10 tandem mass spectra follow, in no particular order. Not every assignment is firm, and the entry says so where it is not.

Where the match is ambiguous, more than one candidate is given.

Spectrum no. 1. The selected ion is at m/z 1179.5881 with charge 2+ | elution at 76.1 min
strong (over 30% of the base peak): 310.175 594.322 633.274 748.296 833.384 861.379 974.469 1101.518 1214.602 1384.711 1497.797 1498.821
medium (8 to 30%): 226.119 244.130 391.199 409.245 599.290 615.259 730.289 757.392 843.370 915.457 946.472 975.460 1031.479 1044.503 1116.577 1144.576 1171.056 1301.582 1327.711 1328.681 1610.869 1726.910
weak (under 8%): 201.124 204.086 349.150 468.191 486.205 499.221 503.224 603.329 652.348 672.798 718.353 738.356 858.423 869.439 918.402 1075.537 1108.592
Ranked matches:
#1 C[Pyro-carbamidomethyl]VDKFDIIGIIGEGTYGQVYK (prob. 70%)
Peak annotations: 1384.711 (y13); 1101.518 (y10); 748.296 (b6); 861.379 (b7); 1214.602 (y11); 1497.797 (y14); 633.274 (b5); 594.322 (y5); 974.469 (b8); 310.175 (y2); 833.384 (a7); 915.457 (y8); 615.259 (b5-H2O); 1144.576 (b10); 1044.503 (y9); 975.460 (b18(2+)); 1031.479 (b9); 730.289 (b6-H2O); 757.392 (y6); 843.370 (b7-H2O); 1327.711 (y12); 244.130 (internal DK); 1116.577 (a10); 409.245 (y3); 391.199 (internal DKF); 1610.869 (y15); 1171.056 (precursor-NH3(2+)); 946.472 (a8); 599.290 (y11-NH3(2+)); 858.423 (y7); 349.150 (internal YGQ); 486.205 (b4); 468.191 (b4-H2O)

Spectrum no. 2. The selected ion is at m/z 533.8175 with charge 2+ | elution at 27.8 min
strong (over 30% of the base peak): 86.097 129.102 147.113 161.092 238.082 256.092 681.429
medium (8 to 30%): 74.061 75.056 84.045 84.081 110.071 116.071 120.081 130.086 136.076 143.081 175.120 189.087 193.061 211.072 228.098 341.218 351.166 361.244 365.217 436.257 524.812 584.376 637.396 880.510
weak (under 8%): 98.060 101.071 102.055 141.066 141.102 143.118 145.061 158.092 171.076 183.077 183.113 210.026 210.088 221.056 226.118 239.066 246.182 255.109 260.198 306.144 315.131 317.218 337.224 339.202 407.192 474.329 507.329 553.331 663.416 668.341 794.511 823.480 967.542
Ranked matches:
#1 [Carbamidomethyl]-QSLPPGLAVK (prob. 65%)
Peak annotations: 86.097 (imm. L/I); 681.429 (y7); 129.102 (y1-H2O); 256.092 (b2-NH3); 147.113 (y1); 84.081 (imm. K-NH3); 584.376 (y6); 341.218 (y7(2+)); 130.086 (y1-NH3); 436.257 (internal PPGLA); 524.812 (precursor-H2O(2+)); 84.045 (imm. Q-NH3); 365.217 (internal LPPG); 339.202 (internal PGLA); 255.109 (b2-H2O); 246.182 (y2); 794.511 (y8); 101.071 (imm. Q); 158.092 (a1); 317.218 (y3)

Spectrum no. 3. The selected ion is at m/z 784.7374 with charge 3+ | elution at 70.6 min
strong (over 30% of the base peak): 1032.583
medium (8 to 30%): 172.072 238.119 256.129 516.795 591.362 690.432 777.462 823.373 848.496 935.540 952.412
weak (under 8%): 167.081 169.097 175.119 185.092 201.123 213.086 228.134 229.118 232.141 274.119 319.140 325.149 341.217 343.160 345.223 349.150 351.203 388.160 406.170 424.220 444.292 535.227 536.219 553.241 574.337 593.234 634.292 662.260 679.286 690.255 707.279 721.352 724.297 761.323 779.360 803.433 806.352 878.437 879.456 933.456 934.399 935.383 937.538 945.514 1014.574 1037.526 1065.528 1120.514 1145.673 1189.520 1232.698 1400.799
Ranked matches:
#1 [Carbamidomethyl]-GGFSFGNVEPASLPSASVFVLGR (prob. 70%)
Peak annotations: 1032.583 (y10); 591.362 (y5); 935.540 (y9); 238.119 (internal PAS-H2O); 823.373 (b8); 777.462 (y7); 848.496 (y8); 516.795 (y10(2+)); 952.412 (b9); 172.072 (b2); 256.129 (internal PAS); 690.432 (y6); 1400.799 (y14); 388.160 (b4-H2O); 1014.574 (y10-H2O); 724.297 (b7); 707.279 (b7-NH3); 444.292 (y4); 1232.698 (y12); 175.119 (y1); 406.170 (b4); 185.092 (internal PS); 343.160 (internal NVE); 806.352 (b8-NH3); 169.097 (internal PA); 325.149 (internal NVE-H2O); 167.081 (internal PS-H2O); 319.140 (b3); 935.383 (b9-NH3); 535.227 (b5-H2O); 345.223 (y3); 232.141 (y2); 201.123 (internal SL); 934.399 (b9-H2O); 1145.673 (y11); 1189.520 (b12-H2O); 229.118 (internal VE); 574.337 (y5-NH3); 1120.514 (b11); 553.241 (b5)

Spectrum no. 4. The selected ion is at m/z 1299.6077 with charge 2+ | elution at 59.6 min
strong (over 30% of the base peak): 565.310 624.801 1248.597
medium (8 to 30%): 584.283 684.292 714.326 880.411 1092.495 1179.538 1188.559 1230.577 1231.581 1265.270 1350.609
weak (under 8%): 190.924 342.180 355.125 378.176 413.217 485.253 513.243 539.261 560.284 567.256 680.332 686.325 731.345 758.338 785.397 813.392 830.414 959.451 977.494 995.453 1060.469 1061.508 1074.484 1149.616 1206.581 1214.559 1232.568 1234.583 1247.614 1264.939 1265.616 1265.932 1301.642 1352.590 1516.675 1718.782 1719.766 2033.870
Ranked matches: no peptide assigned

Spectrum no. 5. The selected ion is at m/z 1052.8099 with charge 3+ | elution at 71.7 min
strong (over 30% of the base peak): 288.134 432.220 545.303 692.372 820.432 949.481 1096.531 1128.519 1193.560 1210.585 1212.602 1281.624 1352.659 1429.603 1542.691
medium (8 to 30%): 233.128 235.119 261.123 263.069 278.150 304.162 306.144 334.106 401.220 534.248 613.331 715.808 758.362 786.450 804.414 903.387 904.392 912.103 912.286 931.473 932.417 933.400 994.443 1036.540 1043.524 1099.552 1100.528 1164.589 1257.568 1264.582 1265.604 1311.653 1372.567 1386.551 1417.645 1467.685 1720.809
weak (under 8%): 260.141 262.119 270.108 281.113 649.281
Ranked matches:
#1 [Carbamidomethyl]-FTLDC[Carbamidomethyl]THPVEDGIM[Oxidation]DAANFEQFLQER (prob. 65%)
Peak annotations: 1210.585 (y9); 1281.624 (y10); 949.481 (y7); 1096.531 (y8); 820.432 (y6); 692.372 (y5); 288.134 (b2-H2O); 1352.659 (y11); 432.220 (y3); 1429.603 (b12); 1542.691 (b13); 545.303 (y4); 1193.560 (y9-NH3); 1128.519 (b9); 1467.685 (y12); 1257.568 (b10); 306.144 (b2); 1264.582 (y10-NH3); 304.162 (y2); 278.150 (a2); 401.220 (b3-H2O); 334.106 (internal M[Oxidation]DA); 235.119 (internal HP); 263.069 (internal M[Oxidation]D); 262.119 (internal NF)

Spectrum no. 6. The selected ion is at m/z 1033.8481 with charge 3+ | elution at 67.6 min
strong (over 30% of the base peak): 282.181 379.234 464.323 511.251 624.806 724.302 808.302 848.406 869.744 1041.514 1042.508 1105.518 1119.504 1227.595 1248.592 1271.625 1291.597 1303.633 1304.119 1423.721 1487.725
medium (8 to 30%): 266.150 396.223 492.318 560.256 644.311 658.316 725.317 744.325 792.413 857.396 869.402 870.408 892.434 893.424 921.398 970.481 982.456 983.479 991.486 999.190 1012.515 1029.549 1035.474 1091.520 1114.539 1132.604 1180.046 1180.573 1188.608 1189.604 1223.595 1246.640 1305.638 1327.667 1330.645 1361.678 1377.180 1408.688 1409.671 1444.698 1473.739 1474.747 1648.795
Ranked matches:
#1 LPAPLPGLQDGEVEGHPVWALIYYC[Carbamidomethyl]M[Oxidation]R selected as M+2 (prob. 70%)
#2 LPAPLPGLQ[Deamidated]DGEVEGHPVWALIYYC[Carbamidomethyl]M[Oxidation]R selected as M+1 (prob. 20%)
Deamidation and a 13C precursor both add about 1 Da.
Peak annotations under the best match: 1423.721 (y11-CH4SO); 1487.725 (y11); 1227.595 (y9-CH4SO); 1303.633 (y22(2+)); 379.234 (b4); 464.323 (a5); 1105.518 (y8); 1042.508 (y8-CH4SO 13C); 1041.514 (y8-CH4SO); 1291.597 (y9); 808.302 (y5); 511.251 (internal PGLQD); 282.181 (b3); 492.318 (b5); 970.481 (y7-CH4SO); 857.396 (y6-CH4SO); 1474.747 (b15 13C); 921.398 (y6); 266.150 (internal PAP); 1473.739 (b15); 1408.688 (y24(2+)); 396.223 (internal PGLQ); 1189.604 (b12 13C); 1188.608 (b12)

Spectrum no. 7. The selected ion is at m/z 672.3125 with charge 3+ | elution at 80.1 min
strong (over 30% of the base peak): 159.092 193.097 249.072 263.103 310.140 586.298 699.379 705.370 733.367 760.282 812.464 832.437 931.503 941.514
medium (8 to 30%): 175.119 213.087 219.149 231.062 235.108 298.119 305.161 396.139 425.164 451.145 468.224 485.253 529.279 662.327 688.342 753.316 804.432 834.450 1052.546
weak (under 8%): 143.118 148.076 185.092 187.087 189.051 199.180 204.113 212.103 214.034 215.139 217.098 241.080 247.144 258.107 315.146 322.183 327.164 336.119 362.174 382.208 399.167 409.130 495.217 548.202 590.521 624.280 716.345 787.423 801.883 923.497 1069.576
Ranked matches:
#1 [Carbamidomethyl]-YDDPPDWQEILTYFR (prob. 65%)
#2 YD[Carbamidomethyl]DPPDWQEILTYFR (prob. 5%)
Too few site-determining ions to place the modification firmly.
Peak annotations under the best match: 586.298 (y4); 699.379 (y5); 193.097 (a1); 310.140 (internal DPP); 941.514 (y7); 159.092 (imm. W); 812.464 (y6); 760.282 (b6); 451.145 (b3); 485.253 (y3); 175.119 (y1); 753.316 (internal PPDWQE); 1052.546 (y8-NH3); 305.161 (y2-NH3); 425.164 (internal DDPP); 468.224 (y3-NH3); 231.062 (internal DD); 213.087 (internal DP); 336.119 (b2); 1069.576 (y8); 215.139 (internal LT); 923.497 (y7-H2O); 399.167 (internal PDW); 624.280 (internal PPDWQ); 258.107 (internal QE); 548.202 (b4); 322.183 (y2); 185.092 (internal DP-CO); 315.146 (internal WQ)

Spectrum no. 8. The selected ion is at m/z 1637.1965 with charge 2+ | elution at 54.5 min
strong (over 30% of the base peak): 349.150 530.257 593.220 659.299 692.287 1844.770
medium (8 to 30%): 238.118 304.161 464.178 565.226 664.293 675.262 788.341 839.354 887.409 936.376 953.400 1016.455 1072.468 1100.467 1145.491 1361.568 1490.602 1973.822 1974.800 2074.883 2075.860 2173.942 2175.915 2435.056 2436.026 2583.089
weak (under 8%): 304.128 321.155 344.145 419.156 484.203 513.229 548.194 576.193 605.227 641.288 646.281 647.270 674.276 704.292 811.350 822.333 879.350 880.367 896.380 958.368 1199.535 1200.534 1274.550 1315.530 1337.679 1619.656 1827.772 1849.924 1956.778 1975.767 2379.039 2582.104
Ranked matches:
#1 [Carbamidomethyl]-YQDEVFGGFVTEPQEESEEEVEEPEER (prob. 70%)
Peak annotations: 1844.770 (y15); 593.220 (b4); 530.257 (y4); 692.287 (b5); 349.150 (b2); 659.299 (y5); 788.341 (y6); 464.178 (b3); 953.400 (b8); 887.409 (y7); 839.354 (b6); 1100.467 (b9); 1361.568 (y11); 1973.822 (y16); 664.293 (a5); 1145.491 (y9); 304.161 (y2); 1072.468 (a9); 1016.455 (y8); 2583.089 (y22 13C); 2173.942 (y18); 675.262 (b5-NH3); 1490.602 (y12); 936.376 (b8-NH3); 565.226 (a4); 2435.056 (y21); 896.380 (b7); 2582.104 (y22); 1619.656 (y13); 576.193 (b4-NH3); 1200.534 (b10 13C); 822.333 (b6-NH3); 484.203 (internal EPQE); 1956.778 (y16-NH3); 1199.535 (b10); 674.276 (b5-H2O); 513.229 (y4-NH3); 641.288 (y5-H2O); 879.350 (b7-NH3); 344.145 (internal DEV); 321.155 (a2)

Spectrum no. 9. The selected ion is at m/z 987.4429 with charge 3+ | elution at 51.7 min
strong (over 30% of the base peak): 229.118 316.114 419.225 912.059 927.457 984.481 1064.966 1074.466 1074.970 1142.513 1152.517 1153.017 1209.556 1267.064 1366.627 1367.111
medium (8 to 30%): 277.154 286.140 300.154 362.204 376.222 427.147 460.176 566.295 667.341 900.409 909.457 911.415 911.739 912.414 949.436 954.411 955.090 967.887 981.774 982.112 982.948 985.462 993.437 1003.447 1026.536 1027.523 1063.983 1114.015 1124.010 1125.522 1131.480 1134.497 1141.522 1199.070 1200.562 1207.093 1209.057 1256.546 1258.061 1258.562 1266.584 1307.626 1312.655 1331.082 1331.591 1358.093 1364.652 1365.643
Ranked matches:
#1 VEAEDVGVY[Phospho]YC[Carbamidomethyl]ANLQELPYTFGGGTK (prob. 35%)
#2 VEAEDVGVYY[Phospho]C[Carbamidomethyl]ANLQELPYTFGGGTK (prob. 35%)
Too few site-determining ions to place the modification firmly.
Peak annotations under the best match: 927.457 (y9); 229.118 (b2); 1209.556 (y21(2+) 13C); 316.114 (internal AED); 419.225 (y5); 1331.591 (y23(2+) 13C); 982.112 (precursor-NH3(3+) 13C); 1209.057 (y21(2+)); 566.295 (y6); 300.154 (b3); 1258.562 (y22-NH3(2+) 13C); 1358.093 (y24-NH3(2+)); 1331.082 (y23(2+)); 981.774 (precursor-NH3(3+)); 362.204 (y4); 667.341 (y7); 1258.061 (y22-NH3(2+)); 909.457 (y9-H2O)

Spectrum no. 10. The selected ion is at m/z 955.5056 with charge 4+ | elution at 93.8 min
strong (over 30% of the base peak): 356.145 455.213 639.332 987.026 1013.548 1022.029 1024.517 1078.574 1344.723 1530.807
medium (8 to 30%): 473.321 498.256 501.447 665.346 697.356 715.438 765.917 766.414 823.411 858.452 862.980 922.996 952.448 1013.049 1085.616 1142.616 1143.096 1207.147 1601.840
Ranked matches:
#1 LAPEEVPLSAEAQAQQLAQELAWC[Carbamidomethyl]VEQLELGLKR selected as M+1 (prob. 85%)
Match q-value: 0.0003
Peak annotations: 455.213 (internal PEEV); 1344.723 (y11); 1022.029 (y17(2+)); 356.145 (internal PEE); 639.332 (b6); 1013.548 (y17-H2O(2+) 13C); 1530.807 (y12); 1078.574 (y18(2+)); 498.256 (internal PLSAE); 1601.840 (y13); 473.321 (y4); 1142.616 (y19(2+)); 1085.616 (y9); 766.414 (y12(2+) 13C); 1013.049 (y17-H2O(2+)); 765.917 (y12(2+)); 715.438 (y6); 665.346 (internal PEEVPL)

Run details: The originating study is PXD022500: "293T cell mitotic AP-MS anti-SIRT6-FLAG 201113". The analysed material came from Homo sapiens. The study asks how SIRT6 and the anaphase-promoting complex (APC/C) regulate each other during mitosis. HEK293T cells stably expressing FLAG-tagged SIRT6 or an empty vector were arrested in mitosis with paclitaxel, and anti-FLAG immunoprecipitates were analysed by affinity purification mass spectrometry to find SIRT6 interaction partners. Conditions of this sample: strain: HEK293T; material: cells; treatment: paclitaxel (mitotic arrest); time: mitosis; medium: DMEM with 10% fetal bovine serum; extract: anti-FLAG immunoprecipitation, in-gel digest. Enzyme: trypsin. Fragmentation: HCD; instrument: Q Exactive HF.